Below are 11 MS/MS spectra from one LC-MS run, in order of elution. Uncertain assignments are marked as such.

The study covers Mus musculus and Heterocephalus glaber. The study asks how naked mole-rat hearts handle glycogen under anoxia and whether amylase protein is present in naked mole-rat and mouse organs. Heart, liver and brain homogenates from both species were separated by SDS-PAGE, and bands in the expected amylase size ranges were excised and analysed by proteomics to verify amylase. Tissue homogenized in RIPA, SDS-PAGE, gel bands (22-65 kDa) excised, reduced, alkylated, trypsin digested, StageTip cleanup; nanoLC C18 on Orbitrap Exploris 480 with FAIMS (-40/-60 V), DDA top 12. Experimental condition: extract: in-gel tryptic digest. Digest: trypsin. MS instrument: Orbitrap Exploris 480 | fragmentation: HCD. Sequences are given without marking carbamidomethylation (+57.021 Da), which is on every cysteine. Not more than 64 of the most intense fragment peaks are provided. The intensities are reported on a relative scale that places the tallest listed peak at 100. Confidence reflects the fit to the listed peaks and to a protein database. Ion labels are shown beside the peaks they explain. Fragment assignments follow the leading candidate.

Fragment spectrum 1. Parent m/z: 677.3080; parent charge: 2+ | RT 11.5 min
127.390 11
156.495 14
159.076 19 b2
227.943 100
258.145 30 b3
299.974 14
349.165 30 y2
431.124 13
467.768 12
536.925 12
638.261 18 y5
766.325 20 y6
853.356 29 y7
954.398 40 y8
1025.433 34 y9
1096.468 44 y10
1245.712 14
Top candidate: SAVAATSQSSDCR(me) (leaning, 80%) or SAVAATSQSSD(me)CR (doubtful, 10%)
The site of the modification is ambiguous.
Observed mass: 1352.601 Da

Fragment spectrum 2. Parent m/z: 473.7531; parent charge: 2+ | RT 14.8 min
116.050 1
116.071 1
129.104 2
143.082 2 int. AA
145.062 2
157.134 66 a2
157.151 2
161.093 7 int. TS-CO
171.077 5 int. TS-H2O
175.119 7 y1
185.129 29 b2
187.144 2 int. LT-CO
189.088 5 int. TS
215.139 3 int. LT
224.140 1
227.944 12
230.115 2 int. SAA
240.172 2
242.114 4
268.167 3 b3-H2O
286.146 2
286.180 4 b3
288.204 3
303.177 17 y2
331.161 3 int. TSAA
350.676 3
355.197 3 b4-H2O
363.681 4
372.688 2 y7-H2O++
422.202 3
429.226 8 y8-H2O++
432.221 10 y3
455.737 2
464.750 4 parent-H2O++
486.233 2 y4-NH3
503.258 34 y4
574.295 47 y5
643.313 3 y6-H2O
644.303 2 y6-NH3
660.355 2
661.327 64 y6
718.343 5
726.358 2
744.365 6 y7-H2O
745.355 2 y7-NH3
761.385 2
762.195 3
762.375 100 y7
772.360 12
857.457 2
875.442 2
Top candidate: ALTSAAQ(deam)QR (confident, 98%)
Mods: deamidation on Q7 | Explained intensity: 86% | Bonds covered: 7 of 8 | Observed mass: 945.492 Da

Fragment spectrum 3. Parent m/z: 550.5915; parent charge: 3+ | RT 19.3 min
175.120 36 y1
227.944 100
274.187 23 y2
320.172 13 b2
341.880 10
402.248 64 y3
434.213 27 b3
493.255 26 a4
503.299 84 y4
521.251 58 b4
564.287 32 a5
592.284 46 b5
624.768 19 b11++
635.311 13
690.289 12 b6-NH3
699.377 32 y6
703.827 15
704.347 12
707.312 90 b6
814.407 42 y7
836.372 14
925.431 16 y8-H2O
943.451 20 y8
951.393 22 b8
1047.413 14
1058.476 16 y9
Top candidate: RYNSADEDN(-nh3)VTQVR (leaning, 75%) or something unlisted (doubtful, 25%)
Observed mass: 1648.753 Da

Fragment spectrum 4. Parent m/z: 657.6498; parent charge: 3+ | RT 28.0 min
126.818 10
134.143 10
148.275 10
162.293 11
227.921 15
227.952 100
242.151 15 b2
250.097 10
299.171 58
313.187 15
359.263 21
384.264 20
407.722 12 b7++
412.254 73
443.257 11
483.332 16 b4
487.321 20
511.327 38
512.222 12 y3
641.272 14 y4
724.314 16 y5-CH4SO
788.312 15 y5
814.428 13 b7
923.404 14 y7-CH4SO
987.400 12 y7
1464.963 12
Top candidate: IQKLESDVAAQM(ox)EYCR(me) (doubtful, 25%) or IQKLESDVAAQM(ox)E(me)YCR (doubtful, 15%) or something unlisted (tentative, 60%)
The site of the modification is ambiguous.
Observed mass: 1969.928 Da

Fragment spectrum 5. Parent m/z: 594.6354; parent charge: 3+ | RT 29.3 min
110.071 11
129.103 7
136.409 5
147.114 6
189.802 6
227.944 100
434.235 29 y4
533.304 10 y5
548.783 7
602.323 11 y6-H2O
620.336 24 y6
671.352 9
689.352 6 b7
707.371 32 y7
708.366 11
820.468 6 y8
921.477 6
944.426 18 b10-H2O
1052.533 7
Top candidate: GSDTISKN(deam)GTLSSVTSAR (fairly confident, 90%)
Mods: deamidation on N8 | Explained intensity: 44% | Bonds covered: 6 of 17 | Observed mass: 1780.884 Da

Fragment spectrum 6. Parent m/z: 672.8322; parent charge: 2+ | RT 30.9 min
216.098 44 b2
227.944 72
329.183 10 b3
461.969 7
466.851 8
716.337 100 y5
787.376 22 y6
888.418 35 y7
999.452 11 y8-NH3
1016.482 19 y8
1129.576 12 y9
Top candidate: SQLQTAPPEW(diox)R (fairly confident, 85%) or something unlisted (doubtful, 15%)
Mods: dioxidation on W10 | Explained intensity: 75% | Bonds covered: 5 of 10 | Observed mass: 1343.650 Da

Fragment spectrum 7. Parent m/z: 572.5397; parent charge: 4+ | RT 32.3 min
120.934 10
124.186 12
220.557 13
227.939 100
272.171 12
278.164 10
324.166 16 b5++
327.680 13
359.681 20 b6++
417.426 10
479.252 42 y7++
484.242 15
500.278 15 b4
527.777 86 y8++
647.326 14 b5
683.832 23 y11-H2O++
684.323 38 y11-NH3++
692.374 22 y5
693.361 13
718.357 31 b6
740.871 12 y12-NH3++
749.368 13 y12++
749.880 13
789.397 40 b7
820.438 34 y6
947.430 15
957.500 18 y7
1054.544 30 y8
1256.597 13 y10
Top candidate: IRETM(ox)AALQSDPHQQELFR with an M+1 precursor (confident, 99%)
Mods: oxidation on M5 | Explained intensity: 67% | Bonds covered: 9 of 18 | Observed mass: 2286.130 Da (M+1 peak)

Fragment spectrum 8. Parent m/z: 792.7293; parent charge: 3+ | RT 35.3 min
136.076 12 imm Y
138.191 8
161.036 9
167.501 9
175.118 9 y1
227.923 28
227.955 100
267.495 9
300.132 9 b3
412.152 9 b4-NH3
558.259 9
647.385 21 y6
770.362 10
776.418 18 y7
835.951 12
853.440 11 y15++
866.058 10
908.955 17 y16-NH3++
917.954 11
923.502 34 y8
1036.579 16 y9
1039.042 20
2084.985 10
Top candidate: NGQEIQM(ox)SGSKYIFESVGTKR with an M+1 precursor (fairly confident, 90%)
Mods: oxidation on M7 | Explained intensity: 39% | Bonds covered: 7 of 20 | Observed mass: 2375.166 Da (M+1 peak)

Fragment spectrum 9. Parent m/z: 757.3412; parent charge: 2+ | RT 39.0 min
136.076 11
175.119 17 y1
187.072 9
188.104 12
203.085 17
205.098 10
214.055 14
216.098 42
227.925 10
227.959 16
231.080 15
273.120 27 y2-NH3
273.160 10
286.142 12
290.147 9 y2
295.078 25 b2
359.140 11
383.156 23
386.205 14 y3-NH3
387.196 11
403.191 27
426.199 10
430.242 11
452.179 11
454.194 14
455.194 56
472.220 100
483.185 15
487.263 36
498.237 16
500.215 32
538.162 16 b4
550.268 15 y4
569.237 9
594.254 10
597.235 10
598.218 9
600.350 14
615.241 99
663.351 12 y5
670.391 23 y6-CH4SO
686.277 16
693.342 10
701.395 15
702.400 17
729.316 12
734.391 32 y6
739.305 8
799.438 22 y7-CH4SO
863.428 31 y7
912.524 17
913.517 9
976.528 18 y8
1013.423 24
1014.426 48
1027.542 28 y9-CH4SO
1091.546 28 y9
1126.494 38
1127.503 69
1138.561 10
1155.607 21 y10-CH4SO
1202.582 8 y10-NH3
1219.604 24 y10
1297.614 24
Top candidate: MM(diox)QDLEALM(ox)LDR (leaning, 65%) or M(diox)MQDLEALM(ox)LDR (doubtful, 25%)
The site of the modification is ambiguous.
Observed mass: 1512.668 Da

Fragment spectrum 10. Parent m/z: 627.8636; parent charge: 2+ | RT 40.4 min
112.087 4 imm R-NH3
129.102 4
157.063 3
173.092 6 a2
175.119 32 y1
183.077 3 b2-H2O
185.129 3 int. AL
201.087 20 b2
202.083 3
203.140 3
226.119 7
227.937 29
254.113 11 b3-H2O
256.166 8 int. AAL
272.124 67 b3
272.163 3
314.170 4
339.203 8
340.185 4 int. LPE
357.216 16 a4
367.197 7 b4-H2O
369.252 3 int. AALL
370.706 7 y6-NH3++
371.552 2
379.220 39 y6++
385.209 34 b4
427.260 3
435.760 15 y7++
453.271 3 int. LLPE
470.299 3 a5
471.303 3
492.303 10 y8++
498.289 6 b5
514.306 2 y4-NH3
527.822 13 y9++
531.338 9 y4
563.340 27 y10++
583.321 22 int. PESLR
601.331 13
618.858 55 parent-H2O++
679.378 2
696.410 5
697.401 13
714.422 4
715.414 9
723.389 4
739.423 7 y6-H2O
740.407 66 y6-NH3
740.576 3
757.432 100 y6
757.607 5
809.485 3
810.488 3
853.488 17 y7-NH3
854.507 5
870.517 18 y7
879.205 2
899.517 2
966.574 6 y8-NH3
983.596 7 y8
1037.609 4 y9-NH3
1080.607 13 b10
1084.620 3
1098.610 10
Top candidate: EAALLPESLRR (confident, 99%)
Mods: none | Explained intensity: 81% | Bonds covered: 7 of 10 | Observed mass: 1253.713 Da

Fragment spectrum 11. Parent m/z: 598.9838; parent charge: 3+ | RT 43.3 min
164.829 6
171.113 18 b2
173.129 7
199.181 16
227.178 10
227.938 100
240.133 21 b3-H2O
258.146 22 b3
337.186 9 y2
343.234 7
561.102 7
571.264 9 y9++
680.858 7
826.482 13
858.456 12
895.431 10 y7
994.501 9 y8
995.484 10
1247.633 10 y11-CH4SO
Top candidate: LGSLIGLM(ox)VEEGKDW(kyn)K (tentative, 40%) or something unlisted (tentative, 60%)
Observed mass: 1793.930 Da